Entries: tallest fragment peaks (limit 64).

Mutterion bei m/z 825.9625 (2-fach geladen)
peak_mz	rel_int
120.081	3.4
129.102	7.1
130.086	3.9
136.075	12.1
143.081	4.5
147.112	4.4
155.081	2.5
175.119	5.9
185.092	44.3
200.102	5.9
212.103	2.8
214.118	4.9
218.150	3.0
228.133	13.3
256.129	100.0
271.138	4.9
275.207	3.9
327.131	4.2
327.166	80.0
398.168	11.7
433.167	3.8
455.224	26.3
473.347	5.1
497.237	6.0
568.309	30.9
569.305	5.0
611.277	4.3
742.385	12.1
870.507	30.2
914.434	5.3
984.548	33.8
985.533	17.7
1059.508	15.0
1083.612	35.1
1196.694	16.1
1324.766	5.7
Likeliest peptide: [Acetyl]-AAAAQLVNPNADVVKK, 99%
Modifications: acetylation on the N-terminus | Calculated monoisotopic mass: 1649.9101 Da | Precursor mass error: +0.2 ppm | Matched intensity: 84% | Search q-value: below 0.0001 | Taxon: Phaeocystis antarctica | Order not fixed by the main ion series: A1-A2, P9-D12
Peak assignments:
  256.129 b(3)
  327.166 b(4)
  185.092 b(2)
  1083.612 y(10)
  984.548 y(9)
  568.309 b(6)
  870.507 y(8)
  455.224 b(5)
  1196.694 y(11)
  228.133 a(3)
  398.168 internal PNAD
  129.102 y(1)-H2O
  497.237 internal PNADV
  200.102 internal AQ
  1324.766 y(12)
  473.347 y(4)
  271.138 internal AAQ
  214.118 internal VN
  143.081 internal AA
  147.112 y(1)
  275.207 y(2)
  130.086 y(1)-NH3
  212.103 internal NP

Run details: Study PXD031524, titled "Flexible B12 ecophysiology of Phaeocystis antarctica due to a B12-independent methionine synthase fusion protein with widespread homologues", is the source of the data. The sample under study is from Phaeocystis antarctica. The peptides come from proteins digested with trypsin. Instrument | Q Exactive.